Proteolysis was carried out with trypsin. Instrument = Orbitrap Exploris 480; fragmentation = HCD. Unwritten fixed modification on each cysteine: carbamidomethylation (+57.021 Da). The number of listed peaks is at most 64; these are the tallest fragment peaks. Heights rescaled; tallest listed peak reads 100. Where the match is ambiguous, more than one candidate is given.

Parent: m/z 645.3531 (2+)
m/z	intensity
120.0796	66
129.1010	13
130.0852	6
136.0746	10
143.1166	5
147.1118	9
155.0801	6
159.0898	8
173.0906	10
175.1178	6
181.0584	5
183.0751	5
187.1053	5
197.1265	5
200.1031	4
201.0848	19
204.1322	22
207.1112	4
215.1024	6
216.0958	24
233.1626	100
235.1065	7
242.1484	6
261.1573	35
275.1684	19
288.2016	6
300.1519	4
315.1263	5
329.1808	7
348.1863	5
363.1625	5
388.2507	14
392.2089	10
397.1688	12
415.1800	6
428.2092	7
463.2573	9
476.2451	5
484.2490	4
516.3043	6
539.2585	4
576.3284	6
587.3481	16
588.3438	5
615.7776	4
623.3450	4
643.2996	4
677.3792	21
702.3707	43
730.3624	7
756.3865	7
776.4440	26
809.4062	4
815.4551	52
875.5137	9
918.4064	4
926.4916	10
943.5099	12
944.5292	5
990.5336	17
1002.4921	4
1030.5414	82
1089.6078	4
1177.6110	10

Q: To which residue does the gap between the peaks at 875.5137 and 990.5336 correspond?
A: The observed gap, 115.0199, agrees with the residue mass of aspartate (D), 115.0269.

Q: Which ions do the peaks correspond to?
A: 129.1010: y1-H2O; 130.0852: y1-NH3; 147.1118: y1; 173.0906: a2; 183.0751: b2-H2O; 201.0848: b2; 300.1519: b3; 392.2089: y4; 397.1688: b4-H2O; 415.1800: b4; 576.3284: y6; 677.3792: y7; 776.4440: y8; 875.5137: y9; 990.5336: y10; 1089.6078: y11

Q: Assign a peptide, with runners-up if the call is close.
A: EAVDVVTAITGSK
Confidence in the match: 98%